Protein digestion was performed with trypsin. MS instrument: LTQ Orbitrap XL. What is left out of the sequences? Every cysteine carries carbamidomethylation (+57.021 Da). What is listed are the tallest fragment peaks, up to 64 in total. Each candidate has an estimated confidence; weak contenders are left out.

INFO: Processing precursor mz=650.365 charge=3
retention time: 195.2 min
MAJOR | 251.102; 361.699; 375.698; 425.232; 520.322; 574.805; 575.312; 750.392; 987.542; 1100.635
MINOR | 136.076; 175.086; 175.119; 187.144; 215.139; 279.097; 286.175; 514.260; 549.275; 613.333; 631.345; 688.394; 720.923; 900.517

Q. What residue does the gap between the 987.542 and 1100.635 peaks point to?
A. The residue mass of leucine or isoleucine (L/I) is 113.084, which matches the gap of 113.093.

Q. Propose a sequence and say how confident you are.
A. LREDVHVLGELLGETIR
Posterior probability: 99%

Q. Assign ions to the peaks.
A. 175.119 y(1); 187.144 int TI-CO; 215.139 int TI; 375.698 b(6)++; 425.232 b(7)++; 514.260 b(4); 574.805 b(10)++; 575.312 y(5); 613.333 b(5); 631.345 b(11)++; 688.394 y(6); 750.392 b(6); 987.542 y(9); 1100.635 y(10)

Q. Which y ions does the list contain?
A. y1, y5, y6, y9 and y10.

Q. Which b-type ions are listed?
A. b4, b5, b6, b7, b10 and b11.

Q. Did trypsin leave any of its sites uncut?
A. Missed after R2; count 1.